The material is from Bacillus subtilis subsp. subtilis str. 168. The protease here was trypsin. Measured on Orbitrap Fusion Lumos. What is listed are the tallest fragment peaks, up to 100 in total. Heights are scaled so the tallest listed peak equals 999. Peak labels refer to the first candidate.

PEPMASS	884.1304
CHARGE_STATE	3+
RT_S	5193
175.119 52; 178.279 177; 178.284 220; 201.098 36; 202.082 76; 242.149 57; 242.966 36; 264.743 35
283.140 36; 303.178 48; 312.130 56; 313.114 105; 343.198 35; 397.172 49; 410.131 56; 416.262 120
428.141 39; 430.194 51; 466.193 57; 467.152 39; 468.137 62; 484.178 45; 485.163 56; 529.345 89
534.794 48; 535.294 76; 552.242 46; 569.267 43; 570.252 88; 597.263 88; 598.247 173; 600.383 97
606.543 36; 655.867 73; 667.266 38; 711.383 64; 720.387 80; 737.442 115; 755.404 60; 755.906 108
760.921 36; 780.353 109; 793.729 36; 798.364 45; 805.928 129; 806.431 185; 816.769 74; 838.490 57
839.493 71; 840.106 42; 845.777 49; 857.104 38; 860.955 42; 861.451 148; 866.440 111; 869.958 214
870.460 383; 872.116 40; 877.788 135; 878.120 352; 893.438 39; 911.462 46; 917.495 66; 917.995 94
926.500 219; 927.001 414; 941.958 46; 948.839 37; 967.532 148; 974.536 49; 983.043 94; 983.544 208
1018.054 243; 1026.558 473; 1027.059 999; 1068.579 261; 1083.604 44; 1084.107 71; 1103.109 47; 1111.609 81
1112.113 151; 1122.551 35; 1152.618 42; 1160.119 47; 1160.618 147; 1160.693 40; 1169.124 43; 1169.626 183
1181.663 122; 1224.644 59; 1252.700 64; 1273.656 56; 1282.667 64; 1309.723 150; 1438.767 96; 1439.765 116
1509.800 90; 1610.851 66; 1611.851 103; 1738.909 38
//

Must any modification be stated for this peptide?
Modifications to report: none.

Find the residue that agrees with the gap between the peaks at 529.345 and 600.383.
Between the peaks lies a gap of 71.038, matching alanine (A), for which the residue mass is 71.037.

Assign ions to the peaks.
1027.059 (y19++ M+1), 1026.558 (y19++), 927.001 (y17++ M+1), 870.460 (y16++ M+1), 878.120 (p-H2O+++), 1068.579 (y9), 1018.054 (y19-NH3++), 926.500 (y17++), 869.958 (y16++), 983.544 (y18++ M+1), 806.431 (y15++ M+1), 1112.113 (y21++ M+1), 1309.723 (y12), 861.451 (y16-NH3++), 967.532 (y8), 1160.618 (y22-NH3++), 805.928 (y15++), 1181.663 (y10), 416.262 (y3), 1439.765 (y13 M+1), 737.442 (y6), 755.906 (y14++ M+1), 1611.851 (y15 M+1), 600.383 (y5), 1438.767 (y13), 983.043 (y18++), 917.995 (y17-NH3++), 1509.800 (y14), 529.345 (y4), 1111.609 (y21++), 1610.851 (y15), 917.495 (y17-H2O++), 1252.700 (y11), 755.404 (y14++), 1224.644 (y23-NH3++), 242.149 (internal IQ), 838.490 (y7), 175.119 (y1), 430.194 (internal QTAE), 974.536 (y18-NH3++), 303.178 (y2), 534.794 (y9++), 1160.119 (y22-H2O++), 1169.124 (y22++), 860.955 (y16-H2O++), 1738.909 (y16), 343.198 (internal IQT)

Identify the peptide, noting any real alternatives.
NAQDGISLIQTAEGALTETHAILQR, probability 0.99

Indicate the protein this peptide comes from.
Flagellin (hag, Q93RI6), residues 58 to 82.